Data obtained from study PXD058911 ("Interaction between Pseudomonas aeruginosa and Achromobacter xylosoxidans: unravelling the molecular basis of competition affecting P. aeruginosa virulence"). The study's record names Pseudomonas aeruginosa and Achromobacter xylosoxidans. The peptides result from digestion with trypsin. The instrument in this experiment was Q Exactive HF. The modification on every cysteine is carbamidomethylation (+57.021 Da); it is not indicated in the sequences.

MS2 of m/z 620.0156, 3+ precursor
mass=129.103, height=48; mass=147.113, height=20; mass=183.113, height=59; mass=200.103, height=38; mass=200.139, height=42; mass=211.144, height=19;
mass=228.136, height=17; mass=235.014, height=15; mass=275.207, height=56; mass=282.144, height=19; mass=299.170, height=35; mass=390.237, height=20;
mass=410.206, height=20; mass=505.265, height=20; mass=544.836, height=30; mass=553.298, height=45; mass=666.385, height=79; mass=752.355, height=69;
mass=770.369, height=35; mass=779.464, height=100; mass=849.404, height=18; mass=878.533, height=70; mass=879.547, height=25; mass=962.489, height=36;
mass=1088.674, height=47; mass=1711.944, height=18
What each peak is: 779.464 -> y6 | 666.385 -> y5 | 878.533 -> y7 | 752.355 -> b7-18 | 275.207 -> y2 | 129.103 -> y1-18 | 1088.674 -> y9 | 553.298 -> y4 | 200.139 -> a2 | 200.103 -> internal AQ | 962.489 -> b9-18 | 299.170 -> b3 | 770.369 -> b7 | 544.836 -> y9^2+ | 390.237 -> y3 | 410.206 -> b4-17 | 505.265 -> internal LLYD | 147.113 -> y1 | 211.144 -> internal PL | 282.144 -> b3-17 | 1711.944 -> b15 | 849.404 -> b8-18 | 228.136 -> b2
Match: QVAQLDDPLVLLYDKK
Estimated probability: 99%
PTMs: none; Chemical formula: C85H140N20O26; Theoretical neutral mass: 1857.0248 Da; Precursor mass error: +0.1 ppm; Bond coverage: 10 of 15; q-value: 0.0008; Protein: Chaperonin GroEL (groEL, A0A1R1JRB9); Species: Alcaligenes xylosoxydans